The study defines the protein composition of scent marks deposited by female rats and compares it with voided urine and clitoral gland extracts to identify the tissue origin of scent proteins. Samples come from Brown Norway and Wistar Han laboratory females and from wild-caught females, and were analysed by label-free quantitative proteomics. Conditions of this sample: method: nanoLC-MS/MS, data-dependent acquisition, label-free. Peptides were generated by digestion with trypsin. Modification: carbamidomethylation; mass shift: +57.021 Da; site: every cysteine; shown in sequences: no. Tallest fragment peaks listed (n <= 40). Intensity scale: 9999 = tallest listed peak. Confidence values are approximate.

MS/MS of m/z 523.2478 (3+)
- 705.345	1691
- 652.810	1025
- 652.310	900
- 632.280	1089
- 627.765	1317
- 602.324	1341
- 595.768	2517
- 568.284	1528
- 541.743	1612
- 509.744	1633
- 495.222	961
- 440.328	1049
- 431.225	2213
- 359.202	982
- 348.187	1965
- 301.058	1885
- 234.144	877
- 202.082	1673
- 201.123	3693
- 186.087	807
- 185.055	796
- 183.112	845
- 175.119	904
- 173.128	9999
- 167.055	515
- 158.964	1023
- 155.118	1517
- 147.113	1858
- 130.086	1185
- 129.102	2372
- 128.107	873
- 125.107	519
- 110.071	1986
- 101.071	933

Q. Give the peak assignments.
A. y1 +K (147.113), y2 +S (234.144), y4 +GG (348.187), y5 +M[Oxidation] (495.222), y6 +H (632.280), y10++ (541.743), y12++ +GD (627.765), b2 +LS (201.123), y1-H2O (129.102), y1-NH3 (130.086), y5-CH4SO (431.225), y6-CH4SO (568.284), y7-CH4SO (705.345), y10-CH4SO++ (509.744), y12-CH4SO++ (595.768), b2-H2O (183.112), a2 (173.128), int(GQ) (186.087), int(GGS) (202.082), imm. Q (101.071), imm. H (110.071)

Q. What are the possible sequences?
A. LSIGDGQQHHM[Oxidation]GGSK
Assignment confidence: 99%
Other candidates: none close

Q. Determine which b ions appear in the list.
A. b2.

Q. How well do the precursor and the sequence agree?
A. Using the theoretical m/z of 523.2476, one obtains an error of +0.4 ppm.

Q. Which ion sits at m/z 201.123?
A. The peak at m/z 201.123 is the ion b2, which here means the first 2 residues (LS), charge 1+.

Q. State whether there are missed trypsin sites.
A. None.